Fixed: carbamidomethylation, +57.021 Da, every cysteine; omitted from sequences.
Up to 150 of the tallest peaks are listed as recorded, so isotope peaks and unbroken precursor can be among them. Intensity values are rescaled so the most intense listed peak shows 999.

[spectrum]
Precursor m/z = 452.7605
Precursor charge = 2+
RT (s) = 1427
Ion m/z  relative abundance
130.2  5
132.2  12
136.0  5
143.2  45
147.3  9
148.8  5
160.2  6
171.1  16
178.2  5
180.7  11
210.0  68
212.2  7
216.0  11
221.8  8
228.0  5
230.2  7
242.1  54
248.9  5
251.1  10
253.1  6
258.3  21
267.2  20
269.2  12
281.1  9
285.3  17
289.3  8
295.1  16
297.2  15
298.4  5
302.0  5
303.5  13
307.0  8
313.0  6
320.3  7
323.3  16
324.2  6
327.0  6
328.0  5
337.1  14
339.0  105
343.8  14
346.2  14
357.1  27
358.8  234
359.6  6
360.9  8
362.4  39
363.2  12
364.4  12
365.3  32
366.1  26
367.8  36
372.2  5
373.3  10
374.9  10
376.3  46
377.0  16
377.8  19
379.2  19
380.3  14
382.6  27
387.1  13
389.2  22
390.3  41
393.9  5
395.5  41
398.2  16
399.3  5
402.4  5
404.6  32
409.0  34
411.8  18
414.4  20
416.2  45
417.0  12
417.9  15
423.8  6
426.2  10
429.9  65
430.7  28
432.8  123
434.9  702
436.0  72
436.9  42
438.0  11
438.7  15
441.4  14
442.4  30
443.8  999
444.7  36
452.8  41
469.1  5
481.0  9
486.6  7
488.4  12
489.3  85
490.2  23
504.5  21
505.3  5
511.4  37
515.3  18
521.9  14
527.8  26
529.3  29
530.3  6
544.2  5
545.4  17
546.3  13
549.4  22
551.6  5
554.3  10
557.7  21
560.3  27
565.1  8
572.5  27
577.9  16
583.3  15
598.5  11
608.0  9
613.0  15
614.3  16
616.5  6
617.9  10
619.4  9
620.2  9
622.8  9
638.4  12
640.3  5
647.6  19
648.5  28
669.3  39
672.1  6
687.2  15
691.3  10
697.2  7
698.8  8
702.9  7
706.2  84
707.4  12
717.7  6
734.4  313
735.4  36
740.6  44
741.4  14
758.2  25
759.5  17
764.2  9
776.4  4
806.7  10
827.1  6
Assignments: a2 143.2, b3 258.3, y8-H2O++ 358.8, y4 376.3, b5 416.2, p-H2O++ 443.8, y5 489.3, y5 isotope 490.2, b6-H2O 511.4, b6 529.3, b6 isotope 530.3, y6 560.3, y8 734.4, y8 isotope 735.4, b9-H2O 740.6, b9-H2O isotope 741.4
Proposed sequence: GLSSALSAAK - 99%
PTMs: none; Theoretical neutral mass: 903.5025 Da; Precursor mass error: +4.3 ppm; Intensity explained: 39%; Protein: Malate dehydrogenase (Tb11.01.3040, Q383F3); Location: 237-246; Taxon: Trypanosoma brucei; Observed mass: 903.506 Da; Residues the ladder does not order: G1-L2, S7-K10

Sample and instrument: In terms of species, the sample is from Trypanosoma brucei. Sample details: material: cell lysate; treatment: affinity pull-down with TbUMSBP2 bait; extract: high-salt eluate, SDS-PAGE gel band, tryptic digest. Enzymatic digestion was performed using trypsin. The measurements used LTQ Orbitrap as the mass spectrometer and CID for fragmentation. Fragment m/z values are accurate only to about 0.5.